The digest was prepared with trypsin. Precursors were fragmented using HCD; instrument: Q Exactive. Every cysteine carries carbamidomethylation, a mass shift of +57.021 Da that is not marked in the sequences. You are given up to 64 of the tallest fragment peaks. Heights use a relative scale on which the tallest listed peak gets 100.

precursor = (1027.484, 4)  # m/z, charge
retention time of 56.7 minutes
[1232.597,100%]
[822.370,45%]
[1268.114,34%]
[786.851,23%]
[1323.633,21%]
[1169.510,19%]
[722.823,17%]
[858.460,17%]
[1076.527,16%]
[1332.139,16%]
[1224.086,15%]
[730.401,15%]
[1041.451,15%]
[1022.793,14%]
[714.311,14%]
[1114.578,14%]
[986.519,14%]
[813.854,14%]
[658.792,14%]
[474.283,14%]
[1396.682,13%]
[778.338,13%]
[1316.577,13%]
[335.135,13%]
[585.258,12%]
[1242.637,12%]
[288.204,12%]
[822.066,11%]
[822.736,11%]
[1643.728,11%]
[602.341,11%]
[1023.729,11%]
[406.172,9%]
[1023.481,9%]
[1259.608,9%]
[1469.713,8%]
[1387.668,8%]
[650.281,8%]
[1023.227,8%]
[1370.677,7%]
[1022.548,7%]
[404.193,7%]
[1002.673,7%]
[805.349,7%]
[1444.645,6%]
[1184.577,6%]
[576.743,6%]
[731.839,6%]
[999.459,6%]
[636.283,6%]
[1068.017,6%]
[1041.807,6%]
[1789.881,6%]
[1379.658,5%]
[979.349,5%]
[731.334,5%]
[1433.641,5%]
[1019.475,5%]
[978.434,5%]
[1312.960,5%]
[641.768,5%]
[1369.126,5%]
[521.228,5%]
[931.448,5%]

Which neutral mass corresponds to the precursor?
It is 4105.907 Da, since (m/z − 1.00728) × 4 gives that value.

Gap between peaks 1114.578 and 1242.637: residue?
Taking the difference yields 128.059, in agreement with glutamine (Q), residue mass 128.059.

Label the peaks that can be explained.
ion	m/z
y2	288.20
y3	474.28
y4	602.34
y5	730.40
y6	858.46
y7	986.52
y8	1114.58
y9	1242.64
y13	1789.88
y16^2	1076.53
y19^2	1232.60
y19^3	822.07
y20^2	1268.11
y21^2	1332.14
y23^2	1469.71
b3	335.14
b4	406.17
b9	1041.45
b9^2	521.23
b10	1169.51
b10^2	585.26
b11	1316.58
b11^2	658.79
b12	1444.65
b12^2	722.82
b13^2	786.85
b14	1643.73
b14^2	822.37
b17^2	978.43
b23^2	1369.13
y16-NH3^2	1068.02
y19-NH3^2	1224.09
y20-NH3^2	1259.61
y21-NH3^2	1323.63
y22-NH3^2	1387.67
b10-NH3^2	576.74
b11-NH3^2	650.28
b12-NH3^2	714.31
b13-NH3^2	778.34
b14-NH3^2	813.85
prec-NH3^4	1023.23
int(QQF)	404.19
prec-NH3^4 M+1	1023.48
prec-NH3^4 M+2	1023.73

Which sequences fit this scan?
GNYAQNHQQQFQQAPSQPHQYQQQQQQQQQWLR (0.99)

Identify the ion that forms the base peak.
The ion y19^2 gives the peak at m/z 1232.597; it corresponds to the last 19 residues (PSQPHQYQQQQQQQQQWLR), charge 2+.

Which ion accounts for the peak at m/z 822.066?
m/z 822.066, ion y19^3, the last 19 residues (PSQPHQYQQQQQQQQQWLR), charge 3+.

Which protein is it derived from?
DEAD-box ATP-dependent RNA helicase 8 (RH8, Q8RXK6), residues 42 to 74 (not unique: other genes encoding it, 1).

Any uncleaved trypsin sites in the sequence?
None.